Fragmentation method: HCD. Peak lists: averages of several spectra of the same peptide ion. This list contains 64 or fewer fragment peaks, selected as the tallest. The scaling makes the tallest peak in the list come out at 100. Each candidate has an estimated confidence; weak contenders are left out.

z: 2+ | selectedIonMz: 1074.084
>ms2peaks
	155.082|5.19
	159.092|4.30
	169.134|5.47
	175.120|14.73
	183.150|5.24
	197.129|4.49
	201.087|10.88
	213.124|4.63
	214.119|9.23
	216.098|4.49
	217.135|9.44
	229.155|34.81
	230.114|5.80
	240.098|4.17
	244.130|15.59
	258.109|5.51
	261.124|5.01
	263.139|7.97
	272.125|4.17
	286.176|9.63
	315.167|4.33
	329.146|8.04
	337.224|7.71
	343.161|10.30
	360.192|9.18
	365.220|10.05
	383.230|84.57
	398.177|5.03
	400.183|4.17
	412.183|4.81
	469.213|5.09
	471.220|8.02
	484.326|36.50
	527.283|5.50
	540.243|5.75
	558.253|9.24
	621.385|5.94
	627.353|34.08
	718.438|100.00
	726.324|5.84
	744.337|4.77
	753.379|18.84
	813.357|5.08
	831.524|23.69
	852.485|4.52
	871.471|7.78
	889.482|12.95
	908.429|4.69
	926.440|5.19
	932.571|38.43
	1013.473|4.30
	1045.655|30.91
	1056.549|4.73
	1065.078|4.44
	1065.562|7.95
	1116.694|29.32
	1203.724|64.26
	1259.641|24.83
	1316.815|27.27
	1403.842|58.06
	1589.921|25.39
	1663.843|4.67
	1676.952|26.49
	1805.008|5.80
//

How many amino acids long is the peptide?
Length: 20 residues.

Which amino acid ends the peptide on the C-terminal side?
Arginine, written R.

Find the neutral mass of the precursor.
Applying (m/z − 1.00728) × 2 yields 2146.153 Da.

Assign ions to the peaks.
- 159.092: W immonium
- 175.120: y1
- 201.087: internal AE
- 214.119: b3
- 216.098: internal QS
- 230.114: internal EQ-CO
- 240.098: internal EQ-H2O
- 258.109: internal EQ
- 272.125: internal AAE
- 286.176: internal ALT
- 315.167: a4
- 329.146: internal AEQ
- 343.161: b4
- 400.183: internal AAEQ
- 471.220: b5
- 484.326: y4
- 540.243: b6-H2O
- 558.253: b6
- 621.385: y5
- 718.438: y6
- 726.324: b7-H2O
- 744.337: b7
- 813.357: b8-H2O
- 831.524: y7
- 926.440: b9-H2O
- 932.571: y8
- 1013.473: b10-H2O
- 1045.655: y9
- 1065.078: precursor-H2O++
- 1065.562: precursor-H2O++ isotope
- 1116.694: y10
- 1203.724: y11
- 1316.815: y12
- 1403.842: y13
- 1589.921: y14
- 1663.843: b16
- 1676.952: y15
- 1805.008: y16

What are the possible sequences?
AAAEQSWSLSALTLPHPLVR 0.99